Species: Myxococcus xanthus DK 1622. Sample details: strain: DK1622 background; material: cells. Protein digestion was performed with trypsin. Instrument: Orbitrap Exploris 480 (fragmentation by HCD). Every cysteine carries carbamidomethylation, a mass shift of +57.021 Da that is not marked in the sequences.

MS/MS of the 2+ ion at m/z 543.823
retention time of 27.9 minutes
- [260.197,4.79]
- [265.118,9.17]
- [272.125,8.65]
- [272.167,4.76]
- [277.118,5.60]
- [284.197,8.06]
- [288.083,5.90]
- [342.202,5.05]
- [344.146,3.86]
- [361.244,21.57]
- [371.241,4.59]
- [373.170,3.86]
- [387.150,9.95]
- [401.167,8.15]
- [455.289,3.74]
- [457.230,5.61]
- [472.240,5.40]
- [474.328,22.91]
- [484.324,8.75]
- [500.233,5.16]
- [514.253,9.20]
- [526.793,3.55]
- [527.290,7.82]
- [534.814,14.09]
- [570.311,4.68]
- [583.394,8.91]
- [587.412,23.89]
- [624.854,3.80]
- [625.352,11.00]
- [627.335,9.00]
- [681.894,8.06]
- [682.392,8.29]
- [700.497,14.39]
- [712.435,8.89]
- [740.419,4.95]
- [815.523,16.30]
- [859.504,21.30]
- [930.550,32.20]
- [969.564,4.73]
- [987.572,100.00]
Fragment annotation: 361.244 -> y3 | 474.328 -> y4 | 587.412 -> y5 | 700.497 -> y6 | 815.523 -> y7 | 930.550 -> y8 | 987.572 -> y9 | 272.125 -> b3 | 387.150 -> b4 | 500.233 -> b5 | 969.564 -> y9-H2O | 472.240 -> a5 | 534.814 -> p-H2O(2+) | 288.083 -> int(GDD) | 342.202 -> int(DLI) | 344.146 -> int(DDL) | 401.167 -> int(GDDL) | 455.289 -> int(DLII) | 457.230 -> int(DDLI)
Call: VGDDLIILTK
Assignment confidence: 0.99
Could also be: none
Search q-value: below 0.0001
Source protein: Acetyltransferase (MXAN_5952, Q1CZT4)
Protein positions: 144-153
Organism: Myxococcus xanthus
Precursor neutral mass: 1085.631 Da
Order not fixed by the main ion series: L8-K10